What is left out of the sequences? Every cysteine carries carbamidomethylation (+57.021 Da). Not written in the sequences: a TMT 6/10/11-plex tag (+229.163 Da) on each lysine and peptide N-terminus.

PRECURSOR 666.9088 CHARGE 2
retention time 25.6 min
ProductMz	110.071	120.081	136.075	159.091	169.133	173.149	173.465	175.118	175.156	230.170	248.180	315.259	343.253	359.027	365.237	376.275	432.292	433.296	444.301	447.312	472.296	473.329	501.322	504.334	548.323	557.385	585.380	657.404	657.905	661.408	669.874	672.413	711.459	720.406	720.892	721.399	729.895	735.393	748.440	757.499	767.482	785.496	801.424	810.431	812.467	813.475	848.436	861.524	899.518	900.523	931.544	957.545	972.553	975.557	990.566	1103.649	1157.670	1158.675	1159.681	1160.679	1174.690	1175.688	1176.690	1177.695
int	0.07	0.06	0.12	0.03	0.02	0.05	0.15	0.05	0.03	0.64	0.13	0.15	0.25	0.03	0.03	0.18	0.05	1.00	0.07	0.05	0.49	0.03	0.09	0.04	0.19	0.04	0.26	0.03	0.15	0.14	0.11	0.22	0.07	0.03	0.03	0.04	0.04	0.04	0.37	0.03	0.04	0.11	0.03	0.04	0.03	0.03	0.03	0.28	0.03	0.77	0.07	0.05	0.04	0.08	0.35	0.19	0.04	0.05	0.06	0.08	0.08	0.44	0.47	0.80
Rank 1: LELSLDGK
P(correct): 0.99
Formula: C54[13C]8H107N11[15N]2O18
Mass error: -2.7 ppm
Share of listed intensity explained: 60%
Bond coverage: 7 of 7
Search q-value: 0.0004
Protein: Putative lipid-binding protein (CTHT_0056130, G0SC68)
Location: 542-549
Protein's organism: Chaetomium thermophilum
Fragment matches:
230.170 tag ion
315.259 a1
343.253 b1
376.275 y1
433.296 y2
444.301 a2
472.296 b2
548.323 y3
557.385 a3
585.380 b3
657.905 p-H2O++
661.408 y4
672.413 b4
748.440 y5
757.499 a5
767.482 b5-H2O
785.496 b5
861.524 y6
900.523 b6
957.545 b7
972.553 y7-H2O
990.566 y7

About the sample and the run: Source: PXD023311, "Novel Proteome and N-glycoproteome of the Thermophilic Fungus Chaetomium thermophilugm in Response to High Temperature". Sample species: Thermochaetoides thermophila. Sample conditions: strain: CGMCC 3.17990; material: mycelium; medium: CCM medium; time: 3 days growth; temperature: 30, 50 and 55 °C mixed in one TMT set; fraction: 2. The proteins had been digested by trypsin. Fragmentation was carried out by HCD, with Q Exactive Plus as the instrument.